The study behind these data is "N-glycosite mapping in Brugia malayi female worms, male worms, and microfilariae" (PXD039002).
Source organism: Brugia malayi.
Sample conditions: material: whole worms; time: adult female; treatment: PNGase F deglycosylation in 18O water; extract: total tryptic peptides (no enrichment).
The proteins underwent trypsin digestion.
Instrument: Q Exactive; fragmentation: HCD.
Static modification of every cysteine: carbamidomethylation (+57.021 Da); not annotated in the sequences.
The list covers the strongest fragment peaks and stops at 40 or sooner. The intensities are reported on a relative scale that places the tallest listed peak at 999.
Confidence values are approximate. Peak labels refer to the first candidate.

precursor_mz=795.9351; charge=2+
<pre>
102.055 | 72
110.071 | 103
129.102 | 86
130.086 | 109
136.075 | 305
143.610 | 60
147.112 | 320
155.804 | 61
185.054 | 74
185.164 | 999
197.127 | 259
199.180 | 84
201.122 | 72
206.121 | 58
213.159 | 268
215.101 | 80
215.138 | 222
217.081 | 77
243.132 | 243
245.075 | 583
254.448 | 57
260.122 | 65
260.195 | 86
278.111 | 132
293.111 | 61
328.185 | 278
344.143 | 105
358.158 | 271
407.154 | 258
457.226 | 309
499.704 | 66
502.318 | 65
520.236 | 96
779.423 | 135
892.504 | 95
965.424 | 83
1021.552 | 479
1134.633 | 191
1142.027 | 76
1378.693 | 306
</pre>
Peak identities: E immonium (102.055), y1-H2O (129.102), y1-NH3 (130.086), Y immonium (136.075), y1 (147.112), a2 (185.164), b2 (213.159), internal VD (215.101), internal EI-CO (215.138), internal DE-CO (217.081), internal EI (243.132), internal DE (245.075), y2 (260.195), internal NY (278.111), internal YE (293.111), b3 (328.185), internal VDE (344.143), internal DEI (358.158), internal NYE (407.154), b4 (457.226), y4 (502.318), internal EINY (520.236), y6 (779.423), y7 (892.504), y8 (1021.552), y9 (1134.633), y11 (1378.693)
Leading candidate: LVDEIEINYELIK (prob. 99%)
Modified residues: none; Chemical formula: C73H119N15O24; Calculated mass: 1589.8552 Da; Error: +0.3 ppm; Share of listed intensity explained: 85%; Cleavages seen: 9 of 12; Order not shown by the fragments: L1-V2, N8-Y9, E10-L11